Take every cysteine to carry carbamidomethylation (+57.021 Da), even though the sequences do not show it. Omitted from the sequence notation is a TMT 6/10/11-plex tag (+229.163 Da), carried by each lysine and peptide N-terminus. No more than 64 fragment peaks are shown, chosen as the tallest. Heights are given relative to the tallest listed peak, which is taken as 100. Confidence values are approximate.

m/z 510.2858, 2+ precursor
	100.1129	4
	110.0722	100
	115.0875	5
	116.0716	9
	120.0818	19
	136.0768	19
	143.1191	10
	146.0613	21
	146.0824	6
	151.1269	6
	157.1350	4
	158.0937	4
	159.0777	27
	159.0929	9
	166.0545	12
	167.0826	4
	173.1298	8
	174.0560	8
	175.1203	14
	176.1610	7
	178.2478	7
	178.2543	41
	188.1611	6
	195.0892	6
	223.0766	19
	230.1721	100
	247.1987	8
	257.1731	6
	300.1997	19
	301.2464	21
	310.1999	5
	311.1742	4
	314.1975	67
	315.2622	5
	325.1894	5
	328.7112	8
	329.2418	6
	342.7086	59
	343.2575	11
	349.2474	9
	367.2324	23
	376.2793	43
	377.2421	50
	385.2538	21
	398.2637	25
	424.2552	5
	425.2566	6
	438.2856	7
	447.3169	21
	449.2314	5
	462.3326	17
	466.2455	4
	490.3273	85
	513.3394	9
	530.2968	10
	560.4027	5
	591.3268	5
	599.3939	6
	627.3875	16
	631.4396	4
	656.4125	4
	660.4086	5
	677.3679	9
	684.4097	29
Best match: FIHGIGM[Oxidation] (prob. 99%)
Calculated mass: 1018.5473 Da; Precursor mass error: +9.6 ppm; Intensity explained: 49%; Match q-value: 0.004; Protein's organism: Desulfitobacterium hafniense; Neutral mass: 1018.557 Da; Residues whose order the peaks leave open: none
Annotation: 110.0722 -> immonium H | 230.1721 -> whole tag | 490.3273 -> b2 | 342.7086 -> b4²⁺ | 377.2421 -> b1 | 684.4097 -> b4 | 159.0777 -> y2-CH4SO | 120.0818 -> immonium F | 223.0766 -> y2 | 462.3326 -> a2 | 627.3875 -> b3 | 166.0545 -> y1 | 349.2474 -> a1 | 599.3939 -> a3 | 656.4125 -> a4 | 466.2455 -> y5-CH4SO

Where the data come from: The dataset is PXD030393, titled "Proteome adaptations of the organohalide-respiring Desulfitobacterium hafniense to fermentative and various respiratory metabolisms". The analysed material came from Desulfitobacterium hafniense DCB-2. Desulfitobacterium hafniense strain DCB-2 was grown in six conditions (pyruvate fermentation and five respiratory combinations of electron donors: pyruvate, lactate, H2; and acceptors: fumarate, the organohalide 3-chloro-4-hydroxyphenylacetate) to identify proteins linked to each energy metabolism. Triplicate cultures (18 samples) were split over two TMT10plex sets with a pooled bridge channel, each set fractionated into 12 OFF-Gel fractions. The sample: strain: DCB-2; material: cells; extract: OFF-Gel peptide fraction; fraction: 09. Proteins were proteolysed with trypsin. Instrument used: Orbitrap Fusion Lumos. Fragmentation used: HCD.